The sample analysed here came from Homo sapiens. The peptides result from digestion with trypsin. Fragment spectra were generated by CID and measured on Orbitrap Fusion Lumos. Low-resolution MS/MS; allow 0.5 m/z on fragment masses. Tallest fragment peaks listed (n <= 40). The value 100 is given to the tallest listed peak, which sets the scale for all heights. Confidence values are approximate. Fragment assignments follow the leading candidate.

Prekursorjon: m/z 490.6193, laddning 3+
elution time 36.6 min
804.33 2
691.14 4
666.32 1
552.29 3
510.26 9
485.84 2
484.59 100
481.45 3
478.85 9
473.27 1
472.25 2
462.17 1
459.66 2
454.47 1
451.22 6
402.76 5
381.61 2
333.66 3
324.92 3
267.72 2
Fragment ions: 333.66 y3^2, 402.76 b4^2, 451.22 y1, 484.59 p-H2O^3, 510.26 b6^2 or y6-H2O^2, 552.29 y2, 666.32 y3, 691.14 b3, 804.33 b4
Potential peptides:
* (+304.21)-QEELNTK(+304.21) [99%]
Mods: a TMTpro tag on the N-terminus and a TMTpro tag on K7; Molecular formula: C51[13C]14H110N12[15N]4O21; Share of listed intensity explained: 82%; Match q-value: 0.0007; Protein: Myosin light chain 3 (MYL3, P08590); Protein positions: 101-107; Species: Homo sapiens; Precursor neutral mass: 1468.836 Da; Residues the ladder does not order: Q1-E3